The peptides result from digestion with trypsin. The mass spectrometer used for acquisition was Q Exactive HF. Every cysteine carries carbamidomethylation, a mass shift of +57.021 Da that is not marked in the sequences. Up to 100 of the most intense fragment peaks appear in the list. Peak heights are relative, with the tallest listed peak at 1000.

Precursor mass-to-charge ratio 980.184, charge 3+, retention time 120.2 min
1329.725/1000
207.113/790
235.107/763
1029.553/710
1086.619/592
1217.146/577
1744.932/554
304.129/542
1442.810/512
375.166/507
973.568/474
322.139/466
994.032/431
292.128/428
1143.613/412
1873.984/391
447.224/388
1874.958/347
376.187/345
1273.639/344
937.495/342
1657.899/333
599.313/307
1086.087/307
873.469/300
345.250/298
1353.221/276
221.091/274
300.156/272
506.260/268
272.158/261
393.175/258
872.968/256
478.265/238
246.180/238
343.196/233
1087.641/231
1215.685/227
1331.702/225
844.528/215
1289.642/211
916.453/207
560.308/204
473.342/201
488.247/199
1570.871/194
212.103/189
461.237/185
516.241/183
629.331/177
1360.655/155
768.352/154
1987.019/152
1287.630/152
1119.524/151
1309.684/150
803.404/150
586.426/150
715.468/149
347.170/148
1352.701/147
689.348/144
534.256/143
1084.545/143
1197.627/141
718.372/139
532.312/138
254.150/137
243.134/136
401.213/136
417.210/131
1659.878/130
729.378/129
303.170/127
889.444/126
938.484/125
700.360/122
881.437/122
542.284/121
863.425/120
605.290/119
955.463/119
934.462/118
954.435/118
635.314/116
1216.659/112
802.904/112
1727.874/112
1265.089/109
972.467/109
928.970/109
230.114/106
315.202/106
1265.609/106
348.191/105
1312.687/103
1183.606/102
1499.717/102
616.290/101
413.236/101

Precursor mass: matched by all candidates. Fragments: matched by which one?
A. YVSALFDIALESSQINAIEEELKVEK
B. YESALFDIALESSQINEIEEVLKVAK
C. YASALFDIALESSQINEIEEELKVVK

Option C. Match counts for b and y ions: 1 for A, 0 for B and 28 for C.

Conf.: very high
Assigned peaks: a(2) (207.113) | internal-ASA-18 (212.103) | internal-ASA (230.114) | b(2) (235.107) | internal-LE (243.134) | y(2) (246.180) | internal-SAL-18 (254.150) | internal-SAL (272.158) | internal-DIA (300.156) | b(3)-18 (304.129) | b(3) (322.139) | internal-ASAL (343.196) | y(3) (345.250) | b(4)-18 (375.166) | internal-LFD (376.187) | b(4) (393.175) | internal-DIAL (413.236) | internal-ALFD (447.224) | y(4) (473.342) | a(5) (478.265) | b(5)-18 (488.247) | b(5) (506.260) | y(5) (586.426) | b(6)-18 (635.314) | y(6) (715.468) | b(7) (768.352) | y(7) (844.528) | b(8)-18 (863.425) | y(15)^2 (872.968) | y(15)^2 M+1 (873.469) | b(8) (881.437) | y(16)-17^2 (928.970) | b(9)-18 (934.462) | y(16)^2 (937.495) | y(8) (973.568) | y(17)^2 (994.032) | y(18)^2 (1029.553) | y(19)^2 (1086.087) | y(20)^2 (1143.613) | y(10) (1215.685) | y(21)^2 (1217.146) | y(11)-17 (1312.687) | y(11) (1329.725) | y(24)^2 (1352.701) | y(12) (1442.810) | y(13) (1570.871) | y(14) (1657.899) | y(15) (1744.932) | y(16) (1873.984)
Likely also present: ILELMAAVDEYIPTPER (2+, m/z 980.52): y(3) (401.213) | y(5) (599.313) | y(9) (1119.524) | y(11) (1289.642)